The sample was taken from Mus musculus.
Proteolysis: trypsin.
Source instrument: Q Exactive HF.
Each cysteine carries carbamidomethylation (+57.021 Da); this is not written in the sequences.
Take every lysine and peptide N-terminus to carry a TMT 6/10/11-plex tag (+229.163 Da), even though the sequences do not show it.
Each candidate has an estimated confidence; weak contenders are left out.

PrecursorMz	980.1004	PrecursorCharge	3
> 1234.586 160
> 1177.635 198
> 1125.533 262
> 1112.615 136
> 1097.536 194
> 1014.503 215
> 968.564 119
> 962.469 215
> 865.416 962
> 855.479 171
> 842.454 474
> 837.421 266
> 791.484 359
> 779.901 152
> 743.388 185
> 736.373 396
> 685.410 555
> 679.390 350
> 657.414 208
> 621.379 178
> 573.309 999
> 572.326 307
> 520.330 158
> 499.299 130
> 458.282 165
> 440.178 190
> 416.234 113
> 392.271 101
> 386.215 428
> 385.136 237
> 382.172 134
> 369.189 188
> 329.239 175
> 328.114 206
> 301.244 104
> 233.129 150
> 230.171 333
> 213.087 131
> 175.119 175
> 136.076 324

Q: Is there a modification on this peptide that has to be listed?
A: Affirmative: oxidation on M19.

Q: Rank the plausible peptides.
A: VEDYEPYPDDGMGYGDYPM(+15.99)LPNR
How sure: 0.95

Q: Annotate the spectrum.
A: 136.076 (imm Y) | 175.119 (y1) | 213.087 (int(PD)) | 230.171 (intact tag) | 301.244 (a1) | 328.114 (int(PDD)) | 329.239 (b1) | 369.189 (y3-NH3) | 385.136 (int(PDDG)) | 386.215 (y3) | 458.282 (b2) | 499.299 (y4) | 573.309 (b3) | 679.390 (y6-CH4SO) | 736.373 (b4) | 743.388 (y6) | 837.421 (a5) | 842.454 (y7-CH4SO) | 865.416 (b5) | 962.469 (b6) | 1014.503 (y9-CH4SO) | 1097.536 (a7) | 1125.533 (b7) | 1234.586 (y11-CH4SO)